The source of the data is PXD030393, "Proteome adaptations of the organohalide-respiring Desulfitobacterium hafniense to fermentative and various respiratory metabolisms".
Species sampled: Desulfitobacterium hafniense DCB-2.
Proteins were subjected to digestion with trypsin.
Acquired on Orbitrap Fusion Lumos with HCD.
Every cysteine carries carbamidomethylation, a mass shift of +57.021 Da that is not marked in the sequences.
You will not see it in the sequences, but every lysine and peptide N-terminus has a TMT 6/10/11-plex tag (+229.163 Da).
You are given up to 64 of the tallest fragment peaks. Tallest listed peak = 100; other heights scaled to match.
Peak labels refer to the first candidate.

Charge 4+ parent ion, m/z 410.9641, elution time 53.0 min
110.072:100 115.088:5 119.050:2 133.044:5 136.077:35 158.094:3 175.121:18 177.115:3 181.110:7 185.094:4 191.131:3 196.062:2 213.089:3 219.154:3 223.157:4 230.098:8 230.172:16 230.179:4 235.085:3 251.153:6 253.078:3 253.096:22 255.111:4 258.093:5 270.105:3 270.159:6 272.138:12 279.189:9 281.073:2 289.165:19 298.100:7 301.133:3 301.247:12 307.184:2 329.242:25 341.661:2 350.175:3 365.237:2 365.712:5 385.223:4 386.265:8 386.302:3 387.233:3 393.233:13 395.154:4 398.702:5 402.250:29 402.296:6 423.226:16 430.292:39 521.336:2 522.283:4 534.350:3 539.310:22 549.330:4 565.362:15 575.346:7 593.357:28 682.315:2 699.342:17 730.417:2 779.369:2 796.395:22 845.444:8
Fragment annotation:
| m/z | ion |
|---|---|
| 175.12 | y1 |
| 289.17 | y2 |
| 402.25 | y3 |
| 539.31 | y4 |
| 270.16 | y4^2 |
| 699.34 | y5 |
| 350.18 | y5^2 |
| 796.40 | y6 |
| 398.70 | y6^2 |
| 329.24 | b1 |
| 430.29 | b2 |
| 593.36 | b3 |
| 730.42 | b4 |
| 365.71 | b4^2 |
| 845.44 | b5 |
| 423.23 | b5^2 |
| 158.09 | y1-NH3 |
| 272.14 | y2-NH3 |
| 385.22 | y3-NH3 |
| 522.28 | y4-NH3 |
| 682.32 | y5-NH3 |
| 341.66 | y5-NH3^2 |
| 779.37 | y6-NH3 |
| 575.35 | b3-H2O |
| 301.25 | a1 |
| 402.30 | a2 |
| 565.36 | a3 |
| 185.09 | internal-DP-CO |
| 213.09 | internal-DP |
| 223.16 | internal-HL-CO |
| 230.10 | internal-PC-CO |
| 251.15 | internal-HL |
| 253.10 | internal-HD |
| 258.09 | internal-PC |
| 270.11 | internal-CH-CO |
| 298.10 | internal-CH |
| 301.13 | internal-YH |
| 395.15 | internal-PCH |
| 110.07 | imm. H |
| 133.04 | imm. C(cam) |
| 136.08 | imm. Y |
| 230.17 | whole tag |
Peptide call: VTYHDPCHLNR (firm)
PTMs: only the fixed ones; Elemental formula: C68[13C]4H110N21[15N]O20S; Mass error: +11.0 ppm; Cleavages seen: 10 of 10; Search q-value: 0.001; Protein: Glycolate oxidase iron-sulfur subunit (Dhaf_4517, B8FWM0); Protein positions: 314-324; Observed mass: 1639.827 Da; Residues the ladder does not order: none